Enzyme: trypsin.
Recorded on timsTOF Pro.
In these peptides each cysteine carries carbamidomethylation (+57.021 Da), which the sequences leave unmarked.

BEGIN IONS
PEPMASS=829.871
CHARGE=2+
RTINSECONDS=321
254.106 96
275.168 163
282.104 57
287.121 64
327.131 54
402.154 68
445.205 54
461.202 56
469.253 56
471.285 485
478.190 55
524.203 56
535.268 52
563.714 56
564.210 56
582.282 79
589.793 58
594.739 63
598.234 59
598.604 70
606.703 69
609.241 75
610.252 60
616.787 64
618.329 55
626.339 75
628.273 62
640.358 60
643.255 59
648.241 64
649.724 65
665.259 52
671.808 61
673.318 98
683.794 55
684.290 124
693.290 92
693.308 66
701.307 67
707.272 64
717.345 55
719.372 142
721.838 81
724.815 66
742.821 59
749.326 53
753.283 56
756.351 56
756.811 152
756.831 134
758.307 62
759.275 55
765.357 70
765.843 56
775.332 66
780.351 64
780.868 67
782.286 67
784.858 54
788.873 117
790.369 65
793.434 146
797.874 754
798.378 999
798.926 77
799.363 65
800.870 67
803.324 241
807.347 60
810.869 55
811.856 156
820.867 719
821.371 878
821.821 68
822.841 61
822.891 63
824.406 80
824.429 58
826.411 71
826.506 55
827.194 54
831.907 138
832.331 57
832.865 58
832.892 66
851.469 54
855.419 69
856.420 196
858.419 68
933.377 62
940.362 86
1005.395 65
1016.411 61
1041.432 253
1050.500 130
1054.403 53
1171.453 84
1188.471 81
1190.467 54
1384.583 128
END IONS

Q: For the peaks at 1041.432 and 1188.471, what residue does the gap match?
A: The gap amounts to 147.039; the matching residue is methionine (M) with oxidation at residue mass 147.035.

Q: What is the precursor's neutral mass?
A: Result 1657.727 Da; calc: (m/z − 1.00728) × 2.

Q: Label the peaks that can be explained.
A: 275.168 is y2 | 471.285 is y4 | 618.329 is y5 | 719.372 is y6 | 856.420 is y7 | 1050.500 is y9 | 589.793 is y10^2 | 721.838 is y12^2 | 765.357 is y13^2 | 609.241 is b5 | 803.324 is b7 | 1041.432 is b9 | 1188.471 is b10 | 594.739 is b10^2 | 643.255 is b11^2 | 1384.583 is b12 | 756.831 is b13^2 | 756.351 is y13-H2O^2 | 1171.453 is b10-NH3 | 683.794 is b12-H2O^2 | 684.290 is b12-NH3^2 | 775.332 is a7 | 797.874 is p-CH4SO^2 | 820.867 is p-H2O^2 | 821.371 is p-NH3^2 | 445.205 is int(TM(ox)PV) | 798.378 is p-CH4SO^2 iso1

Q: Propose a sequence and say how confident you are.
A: ESTYQGHHTM(ox)PVQK - very strong

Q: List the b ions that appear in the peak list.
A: b5, b7, b9, b10, b11, b12 and b13.

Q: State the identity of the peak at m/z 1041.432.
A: m/z 1041.432 = b9; the first 9 residues (ESTYQGHHT), charge 1+.